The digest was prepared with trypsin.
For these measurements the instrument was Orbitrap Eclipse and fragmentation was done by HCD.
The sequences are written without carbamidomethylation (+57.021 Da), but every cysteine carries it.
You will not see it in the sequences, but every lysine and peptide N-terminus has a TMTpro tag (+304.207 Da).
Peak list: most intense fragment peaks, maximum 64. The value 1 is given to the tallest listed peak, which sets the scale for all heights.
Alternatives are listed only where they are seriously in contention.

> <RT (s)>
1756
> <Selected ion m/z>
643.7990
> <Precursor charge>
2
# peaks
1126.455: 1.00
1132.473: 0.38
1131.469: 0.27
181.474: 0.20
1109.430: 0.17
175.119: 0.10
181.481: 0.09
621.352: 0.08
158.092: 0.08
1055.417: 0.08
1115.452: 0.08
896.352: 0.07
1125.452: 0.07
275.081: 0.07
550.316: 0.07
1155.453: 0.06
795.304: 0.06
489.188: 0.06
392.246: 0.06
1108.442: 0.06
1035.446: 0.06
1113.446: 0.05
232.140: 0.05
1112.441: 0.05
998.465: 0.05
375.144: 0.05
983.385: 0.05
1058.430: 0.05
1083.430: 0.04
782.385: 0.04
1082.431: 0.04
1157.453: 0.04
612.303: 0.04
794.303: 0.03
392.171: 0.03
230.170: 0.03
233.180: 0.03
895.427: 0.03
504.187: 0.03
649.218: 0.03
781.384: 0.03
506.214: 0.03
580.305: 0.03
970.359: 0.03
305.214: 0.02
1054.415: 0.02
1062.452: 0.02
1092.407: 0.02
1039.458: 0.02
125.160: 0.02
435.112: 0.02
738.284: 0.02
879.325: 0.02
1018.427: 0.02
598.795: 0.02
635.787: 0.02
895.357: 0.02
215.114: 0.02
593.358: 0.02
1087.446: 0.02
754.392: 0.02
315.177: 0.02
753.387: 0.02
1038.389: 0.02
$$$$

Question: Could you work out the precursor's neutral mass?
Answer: M = (m/z − 1.00728) × 2 = 1285.583 Da.

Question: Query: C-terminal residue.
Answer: R, that is, arginine.

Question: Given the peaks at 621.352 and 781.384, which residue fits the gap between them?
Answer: gap=160.032; residue=cysteine (C) with carbamidomethylation; residue mass=160.031

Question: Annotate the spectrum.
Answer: 158.092 = y1-NH3, 175.119 = y1, 215.114 = y2-NH3, 232.140 = y2, 305.214 = whole tag, 375.144 = y3-NH3, 392.171 = y3, 392.246 = b1, 489.188 = y4-NH3, 506.214 = y4, 550.316 = b3, 593.358 = a4, 621.352 = b4, 649.218 = y5-NH3, 753.387 = a5, 781.384 = b5, 794.303 = y7, 895.357 = y8, 895.427 = b6

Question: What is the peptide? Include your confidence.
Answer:
* STGACNCGR	confident, 99%